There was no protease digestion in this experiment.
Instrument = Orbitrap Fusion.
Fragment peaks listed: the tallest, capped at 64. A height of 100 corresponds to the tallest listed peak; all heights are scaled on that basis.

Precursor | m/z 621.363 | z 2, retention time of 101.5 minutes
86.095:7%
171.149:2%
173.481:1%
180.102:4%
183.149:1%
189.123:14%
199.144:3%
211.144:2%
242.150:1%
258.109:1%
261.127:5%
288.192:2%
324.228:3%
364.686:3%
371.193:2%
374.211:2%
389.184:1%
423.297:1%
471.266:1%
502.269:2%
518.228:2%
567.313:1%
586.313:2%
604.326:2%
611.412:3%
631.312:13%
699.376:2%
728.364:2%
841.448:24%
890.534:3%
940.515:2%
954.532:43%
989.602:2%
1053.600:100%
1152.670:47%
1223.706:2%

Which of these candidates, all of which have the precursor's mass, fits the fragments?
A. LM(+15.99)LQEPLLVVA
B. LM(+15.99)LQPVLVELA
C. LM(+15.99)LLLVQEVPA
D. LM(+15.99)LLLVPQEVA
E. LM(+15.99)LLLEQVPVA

Answer: A (LM(+15.99)LQEPLLVVA).

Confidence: 99%
Fragment assignments: 86.095 = immonium L/I, 171.149 = int VV-CO, 183.149 = int PL-CO, 189.123 = y2+, 199.144 = int VV, 211.144 = int PL, 242.150 = int LQ, 258.109 = int QE, 261.127 = b2+, 288.192 = y3+, 324.228 = int PLL, 371.193 = int LQE, 374.211 = b3+, 389.184 = int M(+15.99)LQ, 423.297 = int PLLV, 502.269 = b4+, 518.228 = int M(+15.99)LQE, 567.313 = b5-CH4SO+, 611.412 = y6+, 631.312 = b5+, 728.364 = b6+, 841.448 = b7+, 890.534 = b8-CH4SO+, 954.532 = b8+, 989.602 = b9-CH4SO+, 1053.600 = b9+, 1152.670 = b10+